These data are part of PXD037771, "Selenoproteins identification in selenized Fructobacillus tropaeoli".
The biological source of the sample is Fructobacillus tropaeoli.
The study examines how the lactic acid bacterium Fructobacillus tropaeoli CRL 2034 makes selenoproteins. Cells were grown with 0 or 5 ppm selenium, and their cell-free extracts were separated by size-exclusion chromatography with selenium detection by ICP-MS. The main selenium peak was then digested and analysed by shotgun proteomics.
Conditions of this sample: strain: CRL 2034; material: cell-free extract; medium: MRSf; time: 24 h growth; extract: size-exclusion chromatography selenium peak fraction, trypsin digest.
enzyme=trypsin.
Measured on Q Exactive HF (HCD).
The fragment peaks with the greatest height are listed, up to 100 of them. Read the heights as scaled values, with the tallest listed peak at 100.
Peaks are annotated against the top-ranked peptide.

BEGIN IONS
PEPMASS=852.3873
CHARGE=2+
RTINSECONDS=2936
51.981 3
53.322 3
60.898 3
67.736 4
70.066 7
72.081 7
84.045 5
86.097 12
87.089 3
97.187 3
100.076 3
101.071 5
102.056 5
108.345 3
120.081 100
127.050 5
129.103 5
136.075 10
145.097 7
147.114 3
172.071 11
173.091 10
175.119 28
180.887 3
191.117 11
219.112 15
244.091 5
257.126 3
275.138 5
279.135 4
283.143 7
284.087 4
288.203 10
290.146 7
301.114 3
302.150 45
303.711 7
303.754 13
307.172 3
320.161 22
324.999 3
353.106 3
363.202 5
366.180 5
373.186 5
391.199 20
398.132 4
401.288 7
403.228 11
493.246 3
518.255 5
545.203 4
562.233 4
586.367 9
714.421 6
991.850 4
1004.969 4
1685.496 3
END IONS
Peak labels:
175.12: y1 +R
290.15: y2 +D
403.23: y3 +L
518.26: y4 +D
173.09: b2 +AT
320.16: b3 +F
391.20: b4 +A
302.15: b3-H2O
373.19: b4-H2O
145.10: a2
363.20: a4
191.12: internal FA-CO
219.11: internal FA
366.18: internal FAF
84.05: E-H2O immonium
86.10: L/I immonium
101.07: Q immonium
102.06: E immonium
120.08: F immonium
136.08: Y immonium
Peptide: ATFAFYNNQEDLDR
Confidence in the match: firm
Modifications: none
Elemental formula: C75H106N20O26
Precursor error: +0.8 ppm
Explained intensity: 64%
Backbone bonds with an ion: 7 of 13
Observed mass: 1702.760 Da
Residues whose order the peaks leave open: A1-T2, F5-E10
Looks chimeric with: GNENFNLAEQGQILR, 2+, precursor 851.93. Ions: b2 172.07, y2 288.20, b3 301.11, y3 401.29, y5 586.37, y6 714.42